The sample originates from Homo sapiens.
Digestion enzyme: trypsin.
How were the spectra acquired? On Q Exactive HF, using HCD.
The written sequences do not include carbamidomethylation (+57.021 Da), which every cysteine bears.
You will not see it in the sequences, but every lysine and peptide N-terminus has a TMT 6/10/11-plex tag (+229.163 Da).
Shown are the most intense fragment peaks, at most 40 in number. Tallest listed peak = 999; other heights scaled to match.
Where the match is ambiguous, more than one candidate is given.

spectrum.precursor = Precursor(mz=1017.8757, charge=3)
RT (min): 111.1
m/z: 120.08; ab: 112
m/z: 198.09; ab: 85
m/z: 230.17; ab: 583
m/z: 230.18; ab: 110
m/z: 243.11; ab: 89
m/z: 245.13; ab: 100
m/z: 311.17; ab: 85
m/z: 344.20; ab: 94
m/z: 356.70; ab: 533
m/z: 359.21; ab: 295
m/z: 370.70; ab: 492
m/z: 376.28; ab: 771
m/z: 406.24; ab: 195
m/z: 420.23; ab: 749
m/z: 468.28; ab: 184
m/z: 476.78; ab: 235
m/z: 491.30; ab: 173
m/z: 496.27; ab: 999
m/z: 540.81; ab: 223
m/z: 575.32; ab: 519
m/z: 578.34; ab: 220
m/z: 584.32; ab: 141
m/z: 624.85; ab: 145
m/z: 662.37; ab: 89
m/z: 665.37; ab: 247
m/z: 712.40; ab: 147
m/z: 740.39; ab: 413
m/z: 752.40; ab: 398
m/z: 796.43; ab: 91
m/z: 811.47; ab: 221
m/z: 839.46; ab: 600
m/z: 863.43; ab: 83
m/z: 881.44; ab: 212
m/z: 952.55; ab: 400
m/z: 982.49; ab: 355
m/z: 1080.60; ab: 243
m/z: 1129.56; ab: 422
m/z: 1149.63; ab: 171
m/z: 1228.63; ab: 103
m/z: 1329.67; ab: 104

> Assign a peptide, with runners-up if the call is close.
EHPFVLQSVGGQTLTVFTESSSDK (very strong)

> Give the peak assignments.
120.08 = imm. F, 230.17 = whole tag, 243.11 = internal GGQ, 245.13 = internal PF, 344.20 = internal PFV, 359.21 = b_1, 370.70 = b_4^2, 376.28 = y_1, 420.23 = b_5^2, 468.28 = a_2, 476.78 = b_6^2, 491.30 = y_2, 496.27 = b_2, 540.81 = b_7^2, 575.32 = b_3-H2O, 578.34 = y_3, 584.32 = b_8^2, 624.85 = b_9-H2O^2, 662.37 = b_10^2, 665.37 = y_4, 712.40 = a_4, 740.39 = b_4, 752.40 = y_5, 796.43 = b_13-H2O^2, 811.47 = a_5, 839.46 = b_5, 863.43 = y_6-H2O, 881.44 = y_6, 952.55 = b_6, 982.49 = y_7, 1080.60 = b_7, 1129.56 = y_8, 1149.63 = b_8-H2O, 1228.63 = y_9, 1329.67 = y_10

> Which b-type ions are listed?
b1, b2, b4, b5, b6, b7, b8 and b10.

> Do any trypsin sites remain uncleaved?
There are none.